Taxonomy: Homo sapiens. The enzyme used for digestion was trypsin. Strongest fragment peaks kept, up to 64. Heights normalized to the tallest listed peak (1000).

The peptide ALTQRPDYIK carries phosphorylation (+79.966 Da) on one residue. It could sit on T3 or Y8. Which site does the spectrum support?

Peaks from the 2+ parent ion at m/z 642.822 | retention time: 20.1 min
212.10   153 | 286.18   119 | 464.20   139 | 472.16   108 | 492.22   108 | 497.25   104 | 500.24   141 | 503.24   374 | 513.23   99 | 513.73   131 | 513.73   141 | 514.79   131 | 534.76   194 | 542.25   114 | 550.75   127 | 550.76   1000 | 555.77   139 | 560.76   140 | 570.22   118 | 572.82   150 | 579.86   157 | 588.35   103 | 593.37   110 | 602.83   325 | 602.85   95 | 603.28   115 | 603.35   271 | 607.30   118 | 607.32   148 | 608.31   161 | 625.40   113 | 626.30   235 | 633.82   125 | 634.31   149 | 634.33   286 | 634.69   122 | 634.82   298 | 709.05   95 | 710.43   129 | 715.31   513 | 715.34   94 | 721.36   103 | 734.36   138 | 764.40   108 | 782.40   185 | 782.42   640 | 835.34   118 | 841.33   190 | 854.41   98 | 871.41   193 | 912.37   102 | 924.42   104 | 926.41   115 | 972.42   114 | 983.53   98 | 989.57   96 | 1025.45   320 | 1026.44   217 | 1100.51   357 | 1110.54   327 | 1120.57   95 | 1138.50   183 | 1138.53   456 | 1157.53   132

So it is Y8: ALTQRPDY(ph)IK. The site that agrees with y3 at 503.24, y5 at 715.31 and b7 at 782.42 is Y8 and not T3.

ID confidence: 99%
Peak labels: 286.18 -> b3 | 497.25 -> int. QRPD | 500.24 -> y7(2+) | 503.24 -> y3 | 513.23 -> b8(2+) | 542.25 -> y8-NH3(2+) | 550.76 -> y8(2+) | 560.76 -> b9-H2O(2+) | 607.30 -> y9(2+) | 633.82 -> prec-H2O(2+) | 634.31 -> prec-NH3(2+) | 715.31 -> y5 | 764.40 -> b7-H2O | 782.42 -> b7 | 871.41 -> y6 | 1025.45 -> b8 | 1100.51 -> y8 | 1110.54 -> a9 | 1138.53 -> b9